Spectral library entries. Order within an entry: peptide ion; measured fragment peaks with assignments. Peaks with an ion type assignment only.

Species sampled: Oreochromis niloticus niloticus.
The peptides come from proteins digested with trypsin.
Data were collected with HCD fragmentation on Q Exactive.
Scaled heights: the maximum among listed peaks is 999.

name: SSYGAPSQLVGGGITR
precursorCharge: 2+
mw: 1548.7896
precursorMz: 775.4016
peaks:
  101.071: 158  # Q immonium
  136.076: 961  # Y immonium
  147.076: 55  # a2+
  157.060: 46  # b2-H2O+
  157.097: 64  # int. VG
  175.071: 58  # b2+
  175.119: 158  # y1+
  185.092: 73  # int. PS
  216.097: 75  # int. SQ
  221.092: 257  # int. YG
  223.107: 87  # int. SY-CO
  251.102: 53  # int. SY
  259.139: 67  # y2-NH3+
  276.166: 47  # y2+
  290.113: 42  # int. SYG-H2O
  292.129: 78  # int. YGA
  295.139: 159  # int. PSQ-H2O
  308.123: 75  # int. SYG
  313.150: 243  # int. PSQ
  320.124: 131  # b3-H2O+
  377.145: 75  # b4-H2O+
  395.155: 95  # b4+
  398.239: 61  # int. QLVG
  426.234: 151  # int. PSQL
  448.182: 39  # b5-H2O+
  503.293: 64  # y5+
  525.304: 37  # int. PSQLV
  560.314: 433  # y6+
  659.383: 312  # y7+
  772.467: 201  # y8+
  883.500: 41  # y9-NH3+
  900.525: 82  # y9+
  987.557: 162  # y10+
  1066.598: 44  # y11-H2O+
  1067.591: 61  # y11-NH3+
  1084.609: 999  # y11+
  1155.647: 54  # y12+
  1212.667: 152  # y13+
Certainty: 99%

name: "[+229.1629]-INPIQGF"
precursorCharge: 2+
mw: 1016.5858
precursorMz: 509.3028
peaks:
  101.072: 129  # Q immonium
  120.081: 403  # F immonium
  158.093: 19  # int. QG-CO
  166.087: 362  # y1+
  183.150: 77  # int. PI-CO
  186.088: 41  # int. QG
  211.145: 10  # int. PI
  223.108: 118  # y2+
  230.171: 149  # whole tag
  315.260: 74  # a1+
  333.156: 125  # y3-H2O+
  334.140: 21  # y3-NH3+
  343.255: 125  # b1+
  351.167: 17  # y3+
  429.304: 45  # a2+
  457.299: 999  # b2+
  554.352: 139  # b3+
  639.441: 121  # a4+
  667.436: 140  # b4+
  767.500: 14  # a5+
  795.495: 36  # b5+
  852.515: 13  # b6+
Certainty: 99%

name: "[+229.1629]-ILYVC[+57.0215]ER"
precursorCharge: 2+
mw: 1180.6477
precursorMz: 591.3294
peaks:
  102.056: 125  # E immonium
  112.087: 121  # R-NH3 immonium
  133.043: 158  # C(cam) immonium
  136.076: 234  # Y immonium
  158.093: 138  # y1-NH3+
  175.119: 540  # y1+
  230.171: 999  # whole tag
  287.136: 51  # y2-NH3+
  304.162: 42  # y2+
  315.260: 205  # a1+
  343.255: 283  # b1+
  447.166: 122  # y3-NH3+
  456.340: 245  # b2+
  563.262: 45  # y4+
  619.404: 275  # b3+
  718.471: 142  # b4+
  726.327: 99  # y5+
  839.410: 240  # y6+
  878.503: 57  # b5+
Certainty: 90%

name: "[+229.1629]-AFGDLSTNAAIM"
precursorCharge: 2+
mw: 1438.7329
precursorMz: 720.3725
peaks:
  104.053: 70  # M immonium
  120.081: 582  # F immonium
  150.058: 162  # y1+
  230.170: 981  # whole tag
  263.142: 171  # y2+
  287.135: 66  # int. TNA
  301.207: 141  # b1+
  448.275: 106  # b2+
  620.324: 999  # b4+
  733.408: 597  # b5+
  802.429: 215  # b6-H2O+
  820.439: 325  # b6+
  903.477: 185  # b7-H2O+
  921.487: 177  # b7+
  1035.530: 183  # b8+
  1106.567: 160  # b9+
  1177.604: 110  # b10+
Certainty: 99%